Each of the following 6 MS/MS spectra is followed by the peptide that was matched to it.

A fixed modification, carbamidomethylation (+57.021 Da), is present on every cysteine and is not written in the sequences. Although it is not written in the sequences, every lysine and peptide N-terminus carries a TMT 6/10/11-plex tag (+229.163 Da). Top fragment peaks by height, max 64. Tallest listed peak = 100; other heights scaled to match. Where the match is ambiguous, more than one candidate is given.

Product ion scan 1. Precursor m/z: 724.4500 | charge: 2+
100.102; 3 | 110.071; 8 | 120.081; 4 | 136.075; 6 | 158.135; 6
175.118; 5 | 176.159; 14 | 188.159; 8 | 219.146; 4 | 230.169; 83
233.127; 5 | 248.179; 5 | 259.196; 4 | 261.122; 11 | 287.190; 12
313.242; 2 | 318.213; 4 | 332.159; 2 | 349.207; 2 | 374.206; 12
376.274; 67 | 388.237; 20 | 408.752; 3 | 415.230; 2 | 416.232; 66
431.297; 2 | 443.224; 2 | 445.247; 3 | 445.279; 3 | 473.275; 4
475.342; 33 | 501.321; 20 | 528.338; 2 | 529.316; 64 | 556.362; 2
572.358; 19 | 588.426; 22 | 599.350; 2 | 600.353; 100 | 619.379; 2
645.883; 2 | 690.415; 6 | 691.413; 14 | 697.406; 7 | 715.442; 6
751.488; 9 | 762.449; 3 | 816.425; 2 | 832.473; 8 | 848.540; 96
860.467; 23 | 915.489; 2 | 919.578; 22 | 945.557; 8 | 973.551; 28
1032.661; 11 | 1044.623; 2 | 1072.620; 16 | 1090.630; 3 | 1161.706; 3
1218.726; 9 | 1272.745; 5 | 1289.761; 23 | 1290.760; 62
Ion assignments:
* 376.274 = y(1)
* 475.342 = y(2)
* 588.426 = y(3)
* 751.488 = y(4)
* 848.540 = y(5)
* 919.578 = y(6)
* 1032.661 = y(7)
* 1161.706 = y(8)
* 287.190 = b(1)
* 416.232 = b(2)
* 529.316 = b(3)
* 600.353 = b(4)
* 697.406 = b(5)
* 860.467 = b(6)
* 973.551 = b(7)
* 1072.620 = b(8)
* 259.196 = a(1)
* 388.237 = a(2)
* 501.321 = a(3)
* 572.358 = a(4)
* 832.473 = a(6)
* 945.557 = a(7)
* 1044.623 = a(8)
* 715.442 = parent-H2O^2
* 233.127 = internal PY-CO
* 261.122 = internal PY
* 332.159 = internal APY
* 374.206 = internal PYL
* 473.275 = internal PYLV
* 136.075 = Y immonium
* 230.169 = whole tag
Possible sequences:
1. GELAPYLVK, probability 99%
Mass error: +0.2 ppm
Order taken from the database: none

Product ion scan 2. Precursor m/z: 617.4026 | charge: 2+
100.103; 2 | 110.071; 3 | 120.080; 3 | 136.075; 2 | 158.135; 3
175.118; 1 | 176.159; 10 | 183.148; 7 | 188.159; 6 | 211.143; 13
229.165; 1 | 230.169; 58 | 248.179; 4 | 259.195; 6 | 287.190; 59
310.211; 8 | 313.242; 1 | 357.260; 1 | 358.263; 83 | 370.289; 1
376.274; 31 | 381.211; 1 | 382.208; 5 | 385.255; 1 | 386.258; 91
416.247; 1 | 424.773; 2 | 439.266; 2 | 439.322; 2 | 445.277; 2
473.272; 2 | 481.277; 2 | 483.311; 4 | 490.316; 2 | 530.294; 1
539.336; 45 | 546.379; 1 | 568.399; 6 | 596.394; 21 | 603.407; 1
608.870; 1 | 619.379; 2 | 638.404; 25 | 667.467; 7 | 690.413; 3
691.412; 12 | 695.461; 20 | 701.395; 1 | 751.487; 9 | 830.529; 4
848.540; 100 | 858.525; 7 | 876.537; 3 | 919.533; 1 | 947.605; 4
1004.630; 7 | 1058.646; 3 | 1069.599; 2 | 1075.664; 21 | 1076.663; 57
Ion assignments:
* 376.274 = y(1)
* 539.336 = y(2)
* 638.404 = y(3)
* 751.487 = y(4)
* 848.540 = y(5)
* 424.773 = y(5)^2
* 947.605 = y(6)
* 287.190 = b(1)
* 386.258 = b(2)
* 483.311 = b(3)
* 596.394 = b(4)
* 695.461 = b(5)
* 858.525 = b(6)
* 259.195 = a(1)
* 358.263 = a(2)
* 568.399 = a(4)
* 667.467 = a(5)
* 830.529 = a(6)
* 183.148 = internal PL-CO
* 211.143 = internal PL
* 310.211 = internal VPL
* 473.272 = internal PLVY
* 136.075 = Y immonium
* 230.169 = whole tag
Possible sequences:
1. GVPLVYK, probability 99%
Mass error: +0.7 ppm
Order taken from the database: none

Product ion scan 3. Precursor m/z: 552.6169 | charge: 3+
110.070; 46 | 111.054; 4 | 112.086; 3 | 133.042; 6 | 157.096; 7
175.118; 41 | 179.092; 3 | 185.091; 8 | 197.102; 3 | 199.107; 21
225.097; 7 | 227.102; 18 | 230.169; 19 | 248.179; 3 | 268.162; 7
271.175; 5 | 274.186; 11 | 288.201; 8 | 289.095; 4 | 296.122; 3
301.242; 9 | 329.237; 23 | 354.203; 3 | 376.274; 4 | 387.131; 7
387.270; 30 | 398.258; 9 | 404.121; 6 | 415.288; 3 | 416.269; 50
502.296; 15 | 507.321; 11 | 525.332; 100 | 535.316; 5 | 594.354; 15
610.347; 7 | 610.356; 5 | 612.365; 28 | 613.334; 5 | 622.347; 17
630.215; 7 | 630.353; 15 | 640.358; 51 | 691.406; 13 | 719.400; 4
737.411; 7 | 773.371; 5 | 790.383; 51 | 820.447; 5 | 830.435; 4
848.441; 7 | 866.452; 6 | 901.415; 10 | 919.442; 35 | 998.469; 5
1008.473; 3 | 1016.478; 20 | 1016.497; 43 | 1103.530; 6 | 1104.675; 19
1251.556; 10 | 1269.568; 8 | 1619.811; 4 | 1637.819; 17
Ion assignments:
* 175.118 = y(1)
* 288.201 = y(2)
* 387.270 = y(3)
* 502.296 = y(4)
* 630.353 = y(5)
* 790.383 = y(6)
* 1016.478 = y(8)
* 329.237 = b(1)
* 416.269 = b(2)
* 640.358 = b(4)
* 737.411 = b(5)
* 866.452 = b(6)
* 1269.568 = b(9)
* 271.175 = y(2)-NH3
* 901.415 = y(7)-H2O
* 998.469 = y(8)-H2O
* 398.258 = b(2)-H2O
* 535.316 = b(3)-H2O
* 268.162 = b(3)-H2O^2
* 622.347 = b(4)-H2O
* 719.400 = b(5)-H2O
* 848.441 = b(6)-H2O
* 1008.473 = b(7)-H2O
* 1251.556 = b(9)-H2O
* 301.242 = a(1)
* 525.332 = a(3)
* 612.365 = a(4)
* 157.096 = internal SP-CO
* 185.091 = internal SP
* 197.102 = internal SH-CO
* 199.107 = internal PE-CO
* 225.097 = internal SH
* 227.102 = internal PE
* 289.095 = internal CQ
* 387.131 = internal PEC
* 404.121 = internal CQD
* 630.215 = internal PECQD
* 110.070 = H immonium
* 112.086 = R-NH3 immonium
* 133.042 = C(cam) immonium
* 230.169 = whole tag
Possible sequences:
1. VSHSPECQDVLR, probability 99%
Mass error: -0.7 ppm
Order taken from the database: H3-S4

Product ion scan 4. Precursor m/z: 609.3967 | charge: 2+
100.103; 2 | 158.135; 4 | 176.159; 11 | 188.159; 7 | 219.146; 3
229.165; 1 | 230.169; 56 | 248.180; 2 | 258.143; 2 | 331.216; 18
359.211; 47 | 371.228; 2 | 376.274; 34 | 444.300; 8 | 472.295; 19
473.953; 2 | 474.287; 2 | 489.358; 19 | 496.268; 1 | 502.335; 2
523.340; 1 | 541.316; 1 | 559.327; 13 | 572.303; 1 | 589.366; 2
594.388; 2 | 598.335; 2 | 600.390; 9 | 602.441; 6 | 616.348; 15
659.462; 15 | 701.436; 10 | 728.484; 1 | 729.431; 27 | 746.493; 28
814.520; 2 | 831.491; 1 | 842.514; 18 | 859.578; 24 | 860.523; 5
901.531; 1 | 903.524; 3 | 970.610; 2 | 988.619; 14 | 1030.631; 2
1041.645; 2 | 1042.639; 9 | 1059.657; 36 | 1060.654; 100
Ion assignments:
* 376.274 = y(1)
* 489.358 = y(2)
* 602.441 = y(3)
* 659.462 = y(4)
* 746.493 = y(5)
* 859.578 = y(6)
* 359.211 = b(1)
* 472.295 = b(2)
* 559.327 = b(3)
* 616.348 = b(4)
* 729.431 = b(5)
* 842.514 = b(6)
* 728.484 = y(5)-H2O
* 541.316 = b(3)-H2O
* 598.335 = b(4)-H2O
* 331.216 = a(1)
* 444.300 = a(2)
* 701.436 = a(5)
* 814.520 = a(6)
* 600.390 = parent-H2O^2
* 258.143 = internal LSG
* 371.228 = internal LSGL
* 230.169 = whole tag
Possible sequences:
1. ELSGLLK, probability 99%
Mass error: -0.7 ppm
Order taken from the database: none

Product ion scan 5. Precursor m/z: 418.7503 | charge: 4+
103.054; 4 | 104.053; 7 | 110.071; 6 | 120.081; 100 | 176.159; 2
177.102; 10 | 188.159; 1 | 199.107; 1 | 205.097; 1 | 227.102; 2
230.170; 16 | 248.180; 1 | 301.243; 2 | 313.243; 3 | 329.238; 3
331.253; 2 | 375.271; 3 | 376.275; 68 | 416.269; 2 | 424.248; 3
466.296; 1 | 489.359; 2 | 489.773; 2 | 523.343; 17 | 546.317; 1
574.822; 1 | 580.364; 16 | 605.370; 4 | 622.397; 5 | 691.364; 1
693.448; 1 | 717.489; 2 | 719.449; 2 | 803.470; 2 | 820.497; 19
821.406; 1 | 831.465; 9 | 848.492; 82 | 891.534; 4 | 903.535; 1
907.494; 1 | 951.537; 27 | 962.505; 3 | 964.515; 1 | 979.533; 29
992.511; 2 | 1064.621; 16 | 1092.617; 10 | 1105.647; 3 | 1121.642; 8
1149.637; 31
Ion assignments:
* 376.275 = y(1)
* 523.343 = y(2)
* 580.364 = y(3)
* 693.448 = y(4)
* 329.238 = b(1)
* 466.296 = b(2)
* 622.397 = b(3)
* 719.449 = b(4)
* 848.492 = b(5)
* 979.533 = b(6)
* 1092.617 = b(7)
* 1149.637 = b(8)
* 605.370 = b(3)-NH3
* 831.465 = b(5)-NH3
* 962.505 = b(6)-NH3
* 301.243 = a(1)
* 820.497 = a(5)
* 951.537 = a(6)
* 1064.621 = a(7)
* 1121.642 = a(8)
* 177.102 = internal GF-CO
* 199.107 = internal PE-CO
* 205.097 = internal GF
* 227.102 = internal PE
* 104.053 = M immonium
* 110.071 = H immonium
* 120.081 = F immonium
* 230.170 = whole tag
Possible sequences:
1. VHRPEMLGFK, probability 99%
Mass error: +1.5 ppm
Order taken from the database: none

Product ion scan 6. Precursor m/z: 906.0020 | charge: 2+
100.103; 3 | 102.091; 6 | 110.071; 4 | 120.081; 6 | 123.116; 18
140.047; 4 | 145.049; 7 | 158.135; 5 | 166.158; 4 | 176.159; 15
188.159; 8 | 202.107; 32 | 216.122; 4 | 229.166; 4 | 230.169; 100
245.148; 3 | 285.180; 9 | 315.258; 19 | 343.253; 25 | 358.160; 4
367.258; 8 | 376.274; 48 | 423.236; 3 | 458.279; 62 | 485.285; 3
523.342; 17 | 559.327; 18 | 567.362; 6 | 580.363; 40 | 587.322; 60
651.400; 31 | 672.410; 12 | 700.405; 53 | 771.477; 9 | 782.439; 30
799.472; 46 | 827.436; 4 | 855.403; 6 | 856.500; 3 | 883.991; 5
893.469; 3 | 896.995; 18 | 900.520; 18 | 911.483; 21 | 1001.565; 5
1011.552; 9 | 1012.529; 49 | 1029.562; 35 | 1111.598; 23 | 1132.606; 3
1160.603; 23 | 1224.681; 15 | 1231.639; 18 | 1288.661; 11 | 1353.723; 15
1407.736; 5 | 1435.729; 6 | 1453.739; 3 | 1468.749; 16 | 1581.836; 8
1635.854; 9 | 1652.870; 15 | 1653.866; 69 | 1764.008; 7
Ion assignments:
* 376.274 = y(1)
* 523.342 = y(2)
* 580.363 = y(3)
* 651.400 = y(4)
* 782.439 = y(5)
* 911.483 = y(6)
* 1012.529 = y(7)
* 1111.598 = y(8)
* 1224.681 = y(9)
* 1353.723 = y(10)
* 1468.749 = y(11)
* 343.253 = b(1)
* 458.279 = b(2)
* 587.322 = b(3)
* 700.405 = b(4)
* 799.472 = b(5)
* 900.520 = b(6)
* 1029.562 = b(7)
* 1160.603 = b(8)
* 1231.639 = b(9)
* 1288.661 = b(10)
* 1435.729 = b(11)
* 893.469 = y(6)-H2O
* 1011.552 = b(7)-H2O
* 315.258 = a(1)
* 559.327 = a(3)
* 672.410 = a(4)
* 771.477 = a(5)
* 1001.565 = a(7)
* 1132.606 = a(8)
* 1407.736 = a(11)
* 896.995 = parent-H2O^2
* 358.160 = internal DEL
* 120.081 = F immonium
* 230.169 = whole tag
Possible sequences:
1. LDELVTEMAGFK, probability 99%
Mass error: -3.2 ppm
Order taken from the database: none

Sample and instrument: The sample is from Nematostella vectensis. Proteolysis: trypsin. The experiment used Q Exactive as its mass spectrometer.